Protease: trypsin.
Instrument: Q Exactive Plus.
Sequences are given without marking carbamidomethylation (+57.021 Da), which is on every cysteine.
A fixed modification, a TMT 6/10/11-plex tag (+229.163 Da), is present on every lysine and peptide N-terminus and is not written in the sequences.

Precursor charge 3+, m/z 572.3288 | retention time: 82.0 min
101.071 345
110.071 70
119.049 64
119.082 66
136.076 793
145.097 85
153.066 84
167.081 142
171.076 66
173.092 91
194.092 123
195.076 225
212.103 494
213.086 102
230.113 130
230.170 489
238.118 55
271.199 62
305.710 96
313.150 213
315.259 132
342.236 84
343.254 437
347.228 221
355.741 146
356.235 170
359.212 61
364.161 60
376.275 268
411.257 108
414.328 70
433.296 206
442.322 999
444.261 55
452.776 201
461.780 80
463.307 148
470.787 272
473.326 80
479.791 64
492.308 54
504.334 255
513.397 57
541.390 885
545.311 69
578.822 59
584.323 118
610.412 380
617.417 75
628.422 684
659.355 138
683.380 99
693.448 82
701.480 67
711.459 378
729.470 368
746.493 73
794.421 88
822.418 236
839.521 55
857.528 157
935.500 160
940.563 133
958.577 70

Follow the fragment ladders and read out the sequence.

With a charge of 3+, the precursor at m/z 572.3288 amounts to 1713.965 Da as a neutral molecule.

Start at 19.018 (water plus a proton) and follow the y series from the C-terminus:
y1 376.275: +357.257 = K(+229.16)
y2 433.296: +57.021 = G
y3 504.334: +71.038 = A
y4 617.417: +113.083 = L/I
MH+ - last y ion: 1097.55 = a gap, left open

Here is the b series, read from the N-terminus and starting from a proton (1.007):
b(n) 545.311: +544.304 = a mass that would fit E + W, after taking off the terminal +229.16
b(n) 659.355: +114.044 = maybe N, or G + G
b(n) 822.418: +163.063 = Y
b(n) 935.500: +113.082 = L/I

Given the precursor mass, the b ion at 935.500 and the y ion at 617.417 break bonds that are 163.06 apart: Y

Reading, N- to C-terminus: [gap 544.304][gap 114.044]YLYLAGK (unresolved stretches are given as masses). Read L as L or I.

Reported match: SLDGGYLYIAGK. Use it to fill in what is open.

The gap of 544.304 is [TMT6plex]-SLD, calculated 544.306.
The gap of 114.044 is GG, calculated 114.043.
The whole peptide comes to 1713.971 Da, against 1713.965 measured.

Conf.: confident, 98%
Ions assigned: 136.076: immonium Y | 230.170: intact tag | 376.275: y1 | 433.296: y2 | 504.334: y3 | 545.311: b3 | 584.323: b4-H2O | 617.417: y4 | 659.355: b5 | 794.421: a6 | 822.418: b6 | 935.500: b7